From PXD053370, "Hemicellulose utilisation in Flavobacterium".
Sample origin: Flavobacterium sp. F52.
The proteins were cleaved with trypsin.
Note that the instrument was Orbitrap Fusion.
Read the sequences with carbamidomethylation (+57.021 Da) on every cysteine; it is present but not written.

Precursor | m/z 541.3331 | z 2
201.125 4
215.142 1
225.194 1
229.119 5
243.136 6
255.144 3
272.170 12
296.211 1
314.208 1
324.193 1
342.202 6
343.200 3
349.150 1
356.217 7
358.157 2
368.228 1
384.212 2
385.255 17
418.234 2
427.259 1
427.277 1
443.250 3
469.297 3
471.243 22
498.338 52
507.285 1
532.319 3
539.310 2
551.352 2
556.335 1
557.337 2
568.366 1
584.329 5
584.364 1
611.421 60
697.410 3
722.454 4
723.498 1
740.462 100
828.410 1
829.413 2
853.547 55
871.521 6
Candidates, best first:
* DIIEILIPR (secure)
Error: -2.4 ppm | Observed mass: 1080.652 Da | Stretches of unproven order: D1-I2, P8-R9
Assigned peaks: {"y2": 272.170, "y3": 385.255, "y4": 498.338, "y5": 611.421, "y6": 740.462, "y7": 853.547, "y7++": 427.277, "b2": 229.119, "b3": 342.202, "b4": 471.243, "b5": 584.329, "b6": 697.410, "y2-NH3": 255.144, "y3-NH3": 368.228, "y6-H2O": 722.454, "b3-H2O": 324.193, "a2": 201.125, "a3": 314.208, "a4": 443.250, "a5": 556.335, "IIE internal": 356.217, "IIEI internal": 469.297}